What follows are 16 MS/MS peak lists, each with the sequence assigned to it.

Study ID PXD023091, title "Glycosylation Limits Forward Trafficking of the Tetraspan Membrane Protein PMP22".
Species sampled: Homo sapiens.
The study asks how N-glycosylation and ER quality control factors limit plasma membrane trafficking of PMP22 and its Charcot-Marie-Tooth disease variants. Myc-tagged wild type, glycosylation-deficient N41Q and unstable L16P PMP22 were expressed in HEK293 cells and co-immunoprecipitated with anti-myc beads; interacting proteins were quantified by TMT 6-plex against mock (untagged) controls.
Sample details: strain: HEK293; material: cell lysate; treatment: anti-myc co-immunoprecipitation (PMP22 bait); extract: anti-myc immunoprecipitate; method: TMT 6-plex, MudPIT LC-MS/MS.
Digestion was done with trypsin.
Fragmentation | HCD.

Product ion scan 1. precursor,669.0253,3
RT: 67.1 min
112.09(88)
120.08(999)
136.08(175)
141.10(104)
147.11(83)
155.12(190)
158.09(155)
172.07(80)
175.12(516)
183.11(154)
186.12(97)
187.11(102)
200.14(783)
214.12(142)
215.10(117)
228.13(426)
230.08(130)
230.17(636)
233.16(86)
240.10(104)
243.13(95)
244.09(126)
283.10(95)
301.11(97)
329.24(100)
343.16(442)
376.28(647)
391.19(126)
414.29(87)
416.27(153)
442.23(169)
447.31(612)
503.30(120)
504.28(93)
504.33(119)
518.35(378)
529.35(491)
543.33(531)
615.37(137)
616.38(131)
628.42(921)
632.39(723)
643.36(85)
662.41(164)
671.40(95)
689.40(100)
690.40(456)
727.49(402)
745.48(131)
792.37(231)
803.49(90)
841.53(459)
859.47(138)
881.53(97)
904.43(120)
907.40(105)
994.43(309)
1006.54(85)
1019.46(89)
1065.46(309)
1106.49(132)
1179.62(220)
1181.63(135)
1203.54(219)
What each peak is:
b(4): 628.42
intact tag: 230.17
y(1): 175.12
b(3): 529.35
b(6): 841.53
b(5): 727.49
y(8): 994.43
y(9): 1065.46
y(6): 792.37
y(1)-NH3: 158.09
b(2): 416.27
y(3): 391.19
y(7): 907.40
b(1): 329.24
y(4): 504.28
imm. R-NH3: 112.09
Top candidate: [TMT6plex]-VSLVVNVASDC[Carbamidomethyl]QLTDR, 99%
Formula: C81[13C]4H146N23[15N]O29S; Bonds covered: 13 of 15; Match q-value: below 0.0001; From protein: Probable glutathione peroxidase 8 (GPX8, Q8TED1); Stretches of unproven order: C11-Q12, T14-D15

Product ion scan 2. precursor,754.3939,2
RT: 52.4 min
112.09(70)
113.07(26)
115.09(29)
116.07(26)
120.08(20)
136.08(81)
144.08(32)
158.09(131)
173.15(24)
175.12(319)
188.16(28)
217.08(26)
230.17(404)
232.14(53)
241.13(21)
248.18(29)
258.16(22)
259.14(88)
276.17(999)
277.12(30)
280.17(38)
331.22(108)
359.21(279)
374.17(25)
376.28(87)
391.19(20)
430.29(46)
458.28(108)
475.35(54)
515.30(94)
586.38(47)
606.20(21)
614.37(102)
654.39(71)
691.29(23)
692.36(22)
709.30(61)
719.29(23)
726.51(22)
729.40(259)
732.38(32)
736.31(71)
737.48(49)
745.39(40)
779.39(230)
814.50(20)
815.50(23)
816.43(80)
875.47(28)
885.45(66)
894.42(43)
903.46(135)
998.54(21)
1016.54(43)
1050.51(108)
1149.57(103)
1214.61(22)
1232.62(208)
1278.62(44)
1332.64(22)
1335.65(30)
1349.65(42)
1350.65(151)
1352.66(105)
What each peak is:
y(2): 276.17
intact tag: 230.17
y(1): 175.12
b(1): 359.21
b(5): 729.40
y(7): 779.39
b(10): 1232.62
b(7): 903.46
y(1)-NH3: 158.09
y(10): 1050.51
a(1): 331.22
b(2): 458.28
y(11): 1149.57
b(4): 614.37
b(3): 515.30
y(2)-NH3: 259.14
b(6): 816.43
imm. R-NH3: 112.09
b(7)-H2O: 885.45
a(4): 586.38
a(2): 430.29
b(8): 1016.54
y(8): 894.42
precursor-H2O^2: 745.39
a(7): 875.47
internal TD: 217.08
y(3)-NH3: 374.17
y(2)-H2O: 258.16
y(6): 692.36
b(10)-H2O: 1214.61
b(8)-H2O: 998.54
y(3): 391.19
Top candidate: [TMT6plex]-EVGVDSSLTDTR, 99%
Formula: C59[13C]4H107N16[15N]O25; Bonds covered: 11 of 11; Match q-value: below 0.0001; From protein: Serine/threonine-protein kinase Nek1 (NEK1, Q96PY6); Stretches of unproven order: none

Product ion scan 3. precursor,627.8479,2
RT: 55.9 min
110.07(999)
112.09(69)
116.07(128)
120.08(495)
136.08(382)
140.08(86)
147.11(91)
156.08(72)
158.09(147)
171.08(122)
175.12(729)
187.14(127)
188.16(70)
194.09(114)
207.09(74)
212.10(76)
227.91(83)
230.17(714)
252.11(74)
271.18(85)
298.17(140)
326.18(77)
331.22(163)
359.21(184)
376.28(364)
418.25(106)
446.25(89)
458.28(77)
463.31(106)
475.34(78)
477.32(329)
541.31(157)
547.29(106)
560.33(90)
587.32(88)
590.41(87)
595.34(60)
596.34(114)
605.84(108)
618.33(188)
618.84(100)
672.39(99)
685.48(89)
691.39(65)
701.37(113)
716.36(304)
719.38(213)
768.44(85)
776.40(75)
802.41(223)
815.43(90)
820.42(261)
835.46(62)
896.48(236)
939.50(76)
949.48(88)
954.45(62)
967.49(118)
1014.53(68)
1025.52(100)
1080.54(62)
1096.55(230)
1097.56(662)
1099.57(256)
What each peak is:
y(1): 175.12
intact tag: 230.17
imm. F: 120.08
b(6): 820.42
y(8): 896.48
b(6)-H2O: 802.41
b(5): 719.38
b(4): 618.33
b(1): 359.21
a(1): 331.22
y(1)-NH3: 158.09
b(7): 967.49
b(5)-H2O: 701.37
b(3): 547.29
a(2): 418.25
precursor-H2O^2: 618.84
b(2): 446.25
b(7)-H2O: 949.48
y(2)-NH3: 271.18
a(7): 939.50
imm. R-NH3: 112.09
a(5): 691.39
Top candidate: [TMT6plex]-ESTATTFLR, 99%
Formula: C52[13C]4H92N13[15N]O18; Bonds covered: 8 of 8; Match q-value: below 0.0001; From protein: Protein YIPF4 (YIPF4, Q9BSR8); Stretches of unproven order: none

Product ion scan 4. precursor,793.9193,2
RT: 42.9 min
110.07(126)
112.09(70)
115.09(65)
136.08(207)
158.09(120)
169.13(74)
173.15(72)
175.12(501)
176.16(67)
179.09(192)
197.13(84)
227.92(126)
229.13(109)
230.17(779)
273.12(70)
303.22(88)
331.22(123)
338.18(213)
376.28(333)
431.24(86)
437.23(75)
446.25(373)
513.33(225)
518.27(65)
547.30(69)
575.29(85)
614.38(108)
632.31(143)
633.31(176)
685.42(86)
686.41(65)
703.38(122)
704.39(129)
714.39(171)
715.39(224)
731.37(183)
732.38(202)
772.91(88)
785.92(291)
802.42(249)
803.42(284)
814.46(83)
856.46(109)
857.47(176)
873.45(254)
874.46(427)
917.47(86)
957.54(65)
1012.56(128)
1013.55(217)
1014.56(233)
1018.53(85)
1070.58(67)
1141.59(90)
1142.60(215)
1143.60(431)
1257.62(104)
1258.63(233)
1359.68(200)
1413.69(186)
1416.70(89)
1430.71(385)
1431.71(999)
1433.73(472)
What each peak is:
intact tag: 230.17
y(1): 175.12
b(2): 446.25
b(7): 873.45
b(6): 802.42
b(5): 731.37
y(8): 714.39
b(4): 632.31
y(12): 1012.56
b(1): 331.22
a(5): 703.38
y(1)-NH3: 158.09
y(2)-NH3: 229.13
y(10): 856.46
y(13): 1141.59
a(1): 303.22
y(5): 431.24
b(3): 575.29
imm. R-NH3: 112.09
internal SGGA: 273.12
a(3): 547.30
y(6): 518.27
Top candidate: [TMT6plex]-TDEGVAAPVSGGAAR, 99%
Formula: C63[13C]4H112N19[15N]O24; Bonds covered: 10 of 14; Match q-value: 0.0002; From protein: Bridge-like lipid transfer protein family member 3A (BLTP3A, Q6BDS2); Stretches of unproven order: P8-V9, G11-A14

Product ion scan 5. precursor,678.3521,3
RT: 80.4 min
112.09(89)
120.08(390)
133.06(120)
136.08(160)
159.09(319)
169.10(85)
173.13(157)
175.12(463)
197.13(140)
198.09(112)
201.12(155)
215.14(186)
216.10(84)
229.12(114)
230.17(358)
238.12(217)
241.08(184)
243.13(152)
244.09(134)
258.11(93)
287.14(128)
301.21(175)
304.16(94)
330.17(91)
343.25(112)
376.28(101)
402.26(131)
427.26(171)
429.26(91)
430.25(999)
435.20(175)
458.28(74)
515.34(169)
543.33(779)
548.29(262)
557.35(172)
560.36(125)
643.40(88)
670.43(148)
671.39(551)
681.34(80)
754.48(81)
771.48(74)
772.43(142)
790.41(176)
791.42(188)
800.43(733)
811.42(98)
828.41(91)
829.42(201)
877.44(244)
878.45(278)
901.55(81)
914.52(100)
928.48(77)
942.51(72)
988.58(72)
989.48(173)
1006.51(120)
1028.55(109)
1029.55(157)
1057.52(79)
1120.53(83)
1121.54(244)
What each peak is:
b(2): 430.25
b(3): 543.33
b(5): 800.43
b(4): 671.39
y(1): 175.12
intact tag: 230.17
y(4): 548.29
y(7): 877.44
internal EI-CO: 215.14
y(6): 790.41
y(3): 435.20
b(1): 301.21
a(3): 515.34
internal SL-CO: 173.13
internal SL: 201.12
internal EI: 243.13
internal DQ: 244.09
a(2): 402.26
y(2)-NH3: 287.14
internal LD: 229.12
internal QS-H2O: 198.09
b(7): 1028.55
y(2): 304.16
internal QE: 258.11
y(5)-H2O^2: 330.17
imm. R-NH3: 112.09
a(4): 643.40
internal QS: 216.10
y(9): 1120.53
Top candidate: [TMT6plex]-AEIQELDQSLELMER, 99%
Formula: C83[13C]4H146N21[15N]O31S; Bonds covered: 13 of 14; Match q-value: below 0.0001; From protein: HAUS augmin-like complex subunit 5 (HAUS5, O94927); Stretches of unproven order: L10-E11

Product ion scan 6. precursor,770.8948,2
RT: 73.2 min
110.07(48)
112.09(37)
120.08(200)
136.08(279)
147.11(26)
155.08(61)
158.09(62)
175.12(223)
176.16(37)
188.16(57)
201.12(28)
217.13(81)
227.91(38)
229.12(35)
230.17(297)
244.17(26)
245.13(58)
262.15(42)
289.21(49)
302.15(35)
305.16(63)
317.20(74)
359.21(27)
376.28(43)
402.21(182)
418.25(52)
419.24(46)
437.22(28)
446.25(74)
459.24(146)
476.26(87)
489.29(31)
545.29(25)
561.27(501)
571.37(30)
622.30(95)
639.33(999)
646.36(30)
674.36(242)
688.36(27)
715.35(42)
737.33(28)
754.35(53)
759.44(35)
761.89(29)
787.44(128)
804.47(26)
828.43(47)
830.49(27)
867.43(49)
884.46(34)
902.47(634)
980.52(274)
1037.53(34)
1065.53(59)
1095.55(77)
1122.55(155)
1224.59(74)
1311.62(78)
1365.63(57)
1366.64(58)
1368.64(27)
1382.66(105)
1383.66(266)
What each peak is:
y(5): 639.33
b(6): 902.47
b(3): 561.27
intact tag: 230.17
imm. Y: 136.08
y(8): 980.52
b(4): 674.36
y(1): 175.12
imm. F: 120.08
y(3)-NH3: 402.21
b(8): 1122.55
y(4)-NH3: 459.24
b(5): 787.44
y(5)-NH3: 622.30
y(4): 476.26
internal PF-CO: 217.13
y(9): 1095.55
y(10): 1224.59
b(1): 317.20
b(2): 446.25
y(2)-NH3: 305.16
y(1)-NH3: 158.09
internal GP: 155.08
b(7): 1065.53
internal PF: 245.13
y(6): 754.35
a(2): 418.25
a(1): 289.21
y(7): 867.43
y(3): 419.24
imm. R-NH3: 112.09
a(5): 759.44
internal DL: 229.12
internal GPF: 302.15
b(6)-H2O: 884.46
a(7): 1037.53
a(4): 646.36
precursor-H2O^2: 761.89
internal DL-CO: 201.12
y(6)-NH3: 737.33
Top candidate: [TMT6plex]-SEDLLDYGPFR, 99%
Formula: C67[13C]4H106N15[15N]O22; Bonds covered: 9 of 10; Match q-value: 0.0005; From protein: Dolichyl-diphosphooligosaccharide--protein glycosyltransferase subunit 1 (RPN1, P04843); Stretches of unproven order: P9-F10

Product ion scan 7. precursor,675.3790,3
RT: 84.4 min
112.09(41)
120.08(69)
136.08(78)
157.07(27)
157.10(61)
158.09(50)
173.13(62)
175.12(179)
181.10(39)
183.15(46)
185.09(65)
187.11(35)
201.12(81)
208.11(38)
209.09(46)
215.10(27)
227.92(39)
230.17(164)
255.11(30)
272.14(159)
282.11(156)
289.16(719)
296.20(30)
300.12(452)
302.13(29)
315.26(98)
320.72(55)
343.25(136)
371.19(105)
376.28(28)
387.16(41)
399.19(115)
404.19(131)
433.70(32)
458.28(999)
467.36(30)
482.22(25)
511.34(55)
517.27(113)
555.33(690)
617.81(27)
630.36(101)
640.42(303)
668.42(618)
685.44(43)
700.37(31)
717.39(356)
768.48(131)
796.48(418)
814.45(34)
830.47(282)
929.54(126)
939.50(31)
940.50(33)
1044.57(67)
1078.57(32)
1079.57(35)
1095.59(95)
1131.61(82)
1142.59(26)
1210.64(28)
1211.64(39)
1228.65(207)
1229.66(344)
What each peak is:
b(2): 458.28
y(2): 289.16
b(3): 555.33
b(4): 668.42
internal PSD: 300.12
b(5): 796.48
y(6): 717.39
a(4): 640.42
y(7): 830.47
y(11): 1228.65
y(1): 175.12
intact tag: 230.17
y(2)-NH3: 272.14
internal PSD-H2O: 282.11
b(1): 343.25
y(3): 404.19
a(5): 768.48
y(8): 929.54
internal PSDV: 399.19
y(4): 517.27
y(5): 630.36
a(1): 315.26
b(8): 1095.59
y(10): 1131.61
internal LS: 201.12
y(9): 1044.57
internal PS: 185.09
internal LS-CO: 173.13
internal PS-CO: 157.10
y(1)-NH3: 158.09
y(3)-NH3: 387.16
imm. R-NH3: 112.09
y(11)-H2O iso1: 1211.64
internal DV-CO: 187.11
b(8)-NH3 iso1: 1079.57
b(8)-NH3: 1078.57
y(6)-NH3: 700.37
internal SDV: 302.13
y(11)-H2O: 1210.64
internal DV: 215.10
Top candidate: [TMT6plex]-LDPIQPSDVLSLLDNR, 99%
Formula: C86[13C]4H151N22[15N]O29; Bonds covered: 15 of 15; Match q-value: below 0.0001; From protein: Sulfhydryl oxidase 2 (QSOX2, Q6ZRP7); Stretches of unproven order: none

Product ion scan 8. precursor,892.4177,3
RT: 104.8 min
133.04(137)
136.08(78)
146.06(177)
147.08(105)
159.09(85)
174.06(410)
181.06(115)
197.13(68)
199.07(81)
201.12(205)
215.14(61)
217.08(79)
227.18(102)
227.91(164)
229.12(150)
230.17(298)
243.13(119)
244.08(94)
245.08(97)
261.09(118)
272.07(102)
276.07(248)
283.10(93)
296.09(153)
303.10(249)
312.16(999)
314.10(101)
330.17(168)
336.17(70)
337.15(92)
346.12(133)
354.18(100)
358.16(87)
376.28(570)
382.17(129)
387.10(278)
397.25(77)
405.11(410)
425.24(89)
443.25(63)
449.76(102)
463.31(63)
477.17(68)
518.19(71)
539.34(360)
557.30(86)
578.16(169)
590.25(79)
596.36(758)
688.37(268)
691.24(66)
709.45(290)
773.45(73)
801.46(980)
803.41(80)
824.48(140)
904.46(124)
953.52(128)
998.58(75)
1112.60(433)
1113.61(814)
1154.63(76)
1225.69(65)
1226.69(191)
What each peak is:
internal TDI-H2O: 312.16
y(3): 596.36
y(1): 376.28
internal EC[Carbamidomethyl]D: 405.11
b(1): 174.06
y(2): 539.34
intact tag: 230.17
y(4): 709.45
internal EC[Carbamidomethyl]D-H2O: 387.10
b(2): 303.10
a(1): 146.06
b(4): 578.16
internal TDI: 330.17
y(5): 824.48
imm. C(cam): 133.04
internal ETD: 346.12
y(6): 953.52
internal LED: 358.16
imm. Y: 136.08
internal EC[Carbamidomethyl]DL: 518.19
internal METD: 477.17
b(5): 691.24
internal TDIL: 443.25
Top candidate: [Acetyl]-MEC[Carbamidomethyl]DLMETDILESLEDLGYK[TMT6plex], 99%
Formula: C111[13C]4H184N23[15N]O42S3; Bonds covered: 10 of 19; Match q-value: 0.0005; From protein: Protein FAM98A (FAM98A, Q8NCA5); Stretches of unproven order: C3-D4, M6-L14

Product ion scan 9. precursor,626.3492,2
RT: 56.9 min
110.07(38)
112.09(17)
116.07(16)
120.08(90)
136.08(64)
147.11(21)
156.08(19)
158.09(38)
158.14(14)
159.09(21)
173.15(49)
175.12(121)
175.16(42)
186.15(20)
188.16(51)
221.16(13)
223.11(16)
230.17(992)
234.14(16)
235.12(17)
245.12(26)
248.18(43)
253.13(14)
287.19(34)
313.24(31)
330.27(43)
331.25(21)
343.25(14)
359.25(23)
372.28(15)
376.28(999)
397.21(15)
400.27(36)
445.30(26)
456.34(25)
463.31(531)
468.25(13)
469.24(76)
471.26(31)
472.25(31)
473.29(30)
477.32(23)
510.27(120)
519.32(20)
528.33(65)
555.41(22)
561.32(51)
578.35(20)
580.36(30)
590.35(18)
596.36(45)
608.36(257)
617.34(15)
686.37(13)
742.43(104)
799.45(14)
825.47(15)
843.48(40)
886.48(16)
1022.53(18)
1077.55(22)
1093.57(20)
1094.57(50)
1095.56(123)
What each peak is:
intact tag: 230.17
y(1): 175.12
y(4): 510.27
b(5): 742.43
imm. F: 120.08
b(3): 528.33
b(6): 843.48
y(1)-NH3: 158.09
b(2): 400.27
b(1): 287.19
y(2)-NH3: 245.12
imm. R-NH3: 112.09
a(2): 372.28
precursor-H2O^2: 617.34
b(6)-H2O: 825.47
Top candidate: [TMT6plex]-GLQVDTFSR, 90%
Formula: C52[13C]4H91N14[15N]O17; Bonds covered: 6 of 8; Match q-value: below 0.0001; From protein: Serpin A12 (SERPINA12, Q8IW75); Stretches of unproven order: V4-D5, F7-S8

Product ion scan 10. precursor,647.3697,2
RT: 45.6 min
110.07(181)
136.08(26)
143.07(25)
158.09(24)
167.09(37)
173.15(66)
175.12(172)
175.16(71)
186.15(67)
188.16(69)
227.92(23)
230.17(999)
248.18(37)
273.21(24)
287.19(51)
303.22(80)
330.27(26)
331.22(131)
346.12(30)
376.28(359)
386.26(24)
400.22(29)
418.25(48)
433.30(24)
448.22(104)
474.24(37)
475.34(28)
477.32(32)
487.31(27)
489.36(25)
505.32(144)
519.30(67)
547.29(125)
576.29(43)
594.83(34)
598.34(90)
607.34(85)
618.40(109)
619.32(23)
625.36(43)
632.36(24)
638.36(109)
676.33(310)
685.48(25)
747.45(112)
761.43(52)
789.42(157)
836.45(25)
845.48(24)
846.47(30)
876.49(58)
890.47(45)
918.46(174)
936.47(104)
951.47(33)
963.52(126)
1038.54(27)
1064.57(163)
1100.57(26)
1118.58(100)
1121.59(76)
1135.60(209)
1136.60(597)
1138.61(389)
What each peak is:
intact tag: 230.17
y(1): 376.28
b(4): 676.33
b(6): 918.46
b(5): 789.42
y(2): 505.32
b(1): 331.22
y(6): 963.52
b(3): 547.29
y(4): 747.45
y(3): 618.40
precursor-H2O^2: 638.36
a(1): 303.22
a(3): 519.30
y(5): 876.49
a(5): 761.43
b(2): 418.25
a(6): 890.47
internal SEE: 346.12
y(2)-H2O: 487.31
Top candidate: [TMT6plex]-TSEEIEK[TMT6plex], 99%
Formula: C50[13C]8H98N10[15N]2O20; Bonds covered: 6 of 6; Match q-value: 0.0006; Stretches of unproven order: none

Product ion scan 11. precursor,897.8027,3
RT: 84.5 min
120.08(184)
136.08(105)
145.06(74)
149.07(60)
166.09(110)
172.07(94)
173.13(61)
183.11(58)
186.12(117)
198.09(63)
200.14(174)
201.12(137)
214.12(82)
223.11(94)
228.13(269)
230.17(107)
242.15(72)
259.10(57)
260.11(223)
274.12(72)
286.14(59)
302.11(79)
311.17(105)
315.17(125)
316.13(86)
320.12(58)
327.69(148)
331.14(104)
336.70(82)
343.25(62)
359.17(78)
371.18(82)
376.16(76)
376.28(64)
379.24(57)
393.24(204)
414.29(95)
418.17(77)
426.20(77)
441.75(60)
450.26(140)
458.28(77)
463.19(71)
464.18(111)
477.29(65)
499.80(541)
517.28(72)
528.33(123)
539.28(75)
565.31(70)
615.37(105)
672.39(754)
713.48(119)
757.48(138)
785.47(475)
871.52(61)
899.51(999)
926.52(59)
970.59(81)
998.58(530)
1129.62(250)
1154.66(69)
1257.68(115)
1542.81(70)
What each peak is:
b(7): 899.51
b(5): 672.39
b(8): 998.58
b(6): 785.47
internal IN: 228.13
b(9): 1129.62
internal MQ: 260.11
imm. F: 120.08
internal IN-CO: 200.14
a(6): 757.48
internal SI: 201.12
internal SIN: 315.17
b(3): 528.33
internal NV-CO: 186.12
b(10): 1257.68
y(5)-NH3: 464.18
y(1): 166.09
intact tag: 230.17
b(4): 615.37
b(2): 414.29
y(2): 223.11
internal GN: 172.07
internal SGNG: 316.13
internal NV: 214.12
a(8): 970.59
internal VMQ: 359.17
y(4)-H2O: 376.16
internal SG: 145.06
internal LQ: 242.15
y(5)-H2O: 463.19
b(13): 1542.81
b(1): 343.25
internal SI-CO: 173.13
a(7): 871.52
internal VAD: 286.14
y(3)-NH3: 320.12
internal SI-H2O: 183.11
internal NSG: 259.10
Top candidate: [TMT6plex]-LANSGINVMQVADLQSINISGNGF, 99%
Formula: C113[13C]4H192N31[15N]O38S; Bonds covered: 13 of 23; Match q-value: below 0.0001; From protein: Transcription factor Sp1 (SP1, P08047); Stretches of unproven order: V11-D13, L14-N22

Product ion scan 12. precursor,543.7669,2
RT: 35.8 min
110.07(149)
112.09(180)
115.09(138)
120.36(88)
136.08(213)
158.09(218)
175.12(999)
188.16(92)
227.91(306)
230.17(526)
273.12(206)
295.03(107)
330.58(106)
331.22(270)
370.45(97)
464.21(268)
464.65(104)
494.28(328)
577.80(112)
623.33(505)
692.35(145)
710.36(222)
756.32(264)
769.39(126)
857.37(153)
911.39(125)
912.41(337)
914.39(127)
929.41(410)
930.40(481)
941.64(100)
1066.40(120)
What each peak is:
y(1): 175.12
intact tag: 230.17
b(3): 623.33
b(6): 912.41
b(2): 494.28
b(1): 331.22
y(4): 464.21
y(6): 756.32
b(4): 710.36
y(1)-NH3: 158.09
imm. Y: 136.08
y(2)-NH3: 273.12
imm. R-NH3: 112.09
b(4)-H2O: 692.35
Top candidate: [TMT6plex]-TYESSDR, 98%
Formula: C42[13C]4H72N11[15N]O18; Bonds covered: 5 of 6; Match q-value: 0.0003; From protein: Protein-glutamine gamma-glutamyltransferase K (TGM1, P22735); Stretches of unproven order: S5-D6

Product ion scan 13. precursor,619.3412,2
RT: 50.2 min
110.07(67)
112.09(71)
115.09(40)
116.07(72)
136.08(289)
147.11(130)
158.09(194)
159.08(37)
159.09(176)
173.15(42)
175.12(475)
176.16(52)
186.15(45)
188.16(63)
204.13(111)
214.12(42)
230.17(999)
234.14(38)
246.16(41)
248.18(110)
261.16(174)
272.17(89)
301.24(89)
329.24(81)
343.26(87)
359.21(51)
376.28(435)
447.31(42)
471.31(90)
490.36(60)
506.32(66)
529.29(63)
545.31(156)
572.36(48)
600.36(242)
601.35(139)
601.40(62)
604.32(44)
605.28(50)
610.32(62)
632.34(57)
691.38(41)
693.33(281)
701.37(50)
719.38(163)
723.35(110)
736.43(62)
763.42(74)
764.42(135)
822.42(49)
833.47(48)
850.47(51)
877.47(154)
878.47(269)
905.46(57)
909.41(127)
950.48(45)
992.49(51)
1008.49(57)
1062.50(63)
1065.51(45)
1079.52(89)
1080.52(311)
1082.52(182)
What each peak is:
intact tag: 230.17
y(1): 175.12
imm. Y: 136.08
y(1)-NH3: 158.09
b(4): 723.35
imm. R-NH3: 112.09
b(5): 822.42
b(6): 950.48
Top candidate: [TMT6plex]-NYSEVQIR, 90%
Formula: C51[13C]4H89N14[15N]O17; Bonds covered: 4 of 7; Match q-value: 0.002; From protein: Progesterone-induced-blocking factor 1 (PIBF1, Q8WXW3); Stretches of unproven order: N1-E4

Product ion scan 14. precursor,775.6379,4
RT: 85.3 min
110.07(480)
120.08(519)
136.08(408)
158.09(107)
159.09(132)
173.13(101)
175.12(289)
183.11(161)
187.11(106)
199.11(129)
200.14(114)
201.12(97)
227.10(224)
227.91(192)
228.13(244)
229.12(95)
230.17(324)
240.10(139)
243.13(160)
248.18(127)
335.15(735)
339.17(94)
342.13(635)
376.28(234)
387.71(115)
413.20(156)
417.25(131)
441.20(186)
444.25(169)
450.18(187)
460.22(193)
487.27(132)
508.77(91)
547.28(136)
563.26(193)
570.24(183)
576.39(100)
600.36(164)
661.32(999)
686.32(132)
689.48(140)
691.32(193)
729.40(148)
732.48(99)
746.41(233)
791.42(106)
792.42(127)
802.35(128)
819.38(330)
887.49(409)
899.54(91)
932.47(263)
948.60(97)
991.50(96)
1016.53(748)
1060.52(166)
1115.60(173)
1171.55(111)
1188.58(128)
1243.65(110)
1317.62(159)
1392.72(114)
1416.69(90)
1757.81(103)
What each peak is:
b(4): 661.32
b(7): 1016.53
y(2): 335.15
internal PED: 342.13
b(6): 887.49
y(6): 819.38
intact tag: 230.17
y(1): 175.12
y(7): 932.47
internal NL: 228.13
internal PE: 227.10
y(4): 563.26
y(5): 691.32
y(3): 450.18
internal VPED: 441.20
internal PEDVE: 570.24
b(8): 1115.60
y(8): 1060.52
internal LE: 243.13
y(10): 1317.62
b(3): 547.28
internal PE-CO: 199.11
y(6)-NH3: 802.35
y(9): 1188.58
internal NL-CO: 200.14
y(9)-NH3: 1171.55
b(9): 1243.65
y(1)-NH3: 158.09
y(14): 1757.81
internal EV-CO: 201.12
internal EV: 229.12
y(11): 1416.69
Top candidate: [TMT6plex]-GMENLLEVQVPEDVEQQLQQLDC[Carbamidomethyl]R, 99%
Formula: C127[13C]4H216N35[15N]O46S2; Bonds covered: 18 of 23; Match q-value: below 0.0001; From protein: Protein HGH1 homolog (HGH1, Q9BTY7); Stretches of unproven order: G1-E3, P11-D13

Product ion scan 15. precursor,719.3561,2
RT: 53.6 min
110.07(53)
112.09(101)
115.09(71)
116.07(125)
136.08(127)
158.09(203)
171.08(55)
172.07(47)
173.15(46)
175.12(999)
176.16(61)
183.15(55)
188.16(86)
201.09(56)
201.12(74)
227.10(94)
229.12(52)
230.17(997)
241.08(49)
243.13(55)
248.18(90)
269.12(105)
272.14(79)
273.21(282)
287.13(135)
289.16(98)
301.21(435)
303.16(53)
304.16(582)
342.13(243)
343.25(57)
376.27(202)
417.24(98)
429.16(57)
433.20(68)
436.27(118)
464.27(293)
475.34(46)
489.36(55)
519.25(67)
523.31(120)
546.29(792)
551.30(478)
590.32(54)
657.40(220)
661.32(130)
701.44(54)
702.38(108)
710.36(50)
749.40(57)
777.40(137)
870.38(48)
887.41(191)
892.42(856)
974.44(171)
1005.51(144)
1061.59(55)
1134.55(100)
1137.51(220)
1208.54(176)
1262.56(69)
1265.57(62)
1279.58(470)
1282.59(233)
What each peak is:
y(1): 175.12
intact tag: 230.17
b(6): 892.42
y(4): 546.29
y(2): 304.16
b(3): 551.30
b(1): 301.21
b(2): 464.27
a(1): 273.21
internal PED: 342.13
y(9): 1137.51
y(1)-NH3: 158.09
y(7): 887.41
y(8): 974.44
b(7): 1005.51
b(5): 777.40
y(2)-NH3: 287.13
y(5): 661.32
imm. Y: 136.08
a(3): 523.31
a(2): 436.27
imm. R-NH3: 112.09
b(8): 1134.55
internal PE: 227.10
internal DL-CO: 201.12
y(3): 433.20
internal SPED: 429.16
a(5): 749.40
internal LE: 243.13
internal DL: 229.12
y(7)-NH3: 870.38
Top candidate: [TMT6plex]-AYSPEDLEER, 99%
Formula: C59[13C]4H97N14[15N]O23; Bonds covered: 8 of 9; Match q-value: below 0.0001; From protein: Gem-associated protein 6 (GEMIN6, Q8WXD5); Stretches of unproven order: P4-E5

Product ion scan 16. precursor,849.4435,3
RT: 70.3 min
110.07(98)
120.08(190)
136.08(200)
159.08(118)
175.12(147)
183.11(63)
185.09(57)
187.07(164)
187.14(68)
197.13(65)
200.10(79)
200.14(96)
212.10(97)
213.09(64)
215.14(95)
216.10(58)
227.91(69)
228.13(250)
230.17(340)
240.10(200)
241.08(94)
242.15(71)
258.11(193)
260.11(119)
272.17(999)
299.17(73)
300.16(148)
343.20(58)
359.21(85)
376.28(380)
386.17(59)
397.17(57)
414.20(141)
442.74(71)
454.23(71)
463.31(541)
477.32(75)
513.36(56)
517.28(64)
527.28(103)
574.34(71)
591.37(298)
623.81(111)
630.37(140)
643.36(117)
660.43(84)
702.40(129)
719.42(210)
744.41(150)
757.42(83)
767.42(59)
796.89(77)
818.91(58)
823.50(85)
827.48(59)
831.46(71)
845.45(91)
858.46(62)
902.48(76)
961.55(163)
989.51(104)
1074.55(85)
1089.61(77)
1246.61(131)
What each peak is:
y(2): 272.17
intact tag: 230.17
b(5): 744.41
y(1): 175.12
b(4): 630.37
b(10): 1246.61
b(8): 989.51
b(6): 845.45
b(1): 359.21
y(10): 1074.55
y(7): 757.42
b(7): 902.48
b(3): 517.28
y(8): 858.46
Top candidate: [TMT6plex]-ETGINTGSQELLSETGISLDPR, 99%
Formula: C104[13C]4H181N28[15N]O41; Bonds covered: 13 of 21; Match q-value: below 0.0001; From protein: Inhibitor of nuclear factor kappa-B kinase subunit alpha (CHUK, O15111); Stretches of unproven order: T2-G3, Q9-E10, S13-E14, G16-D20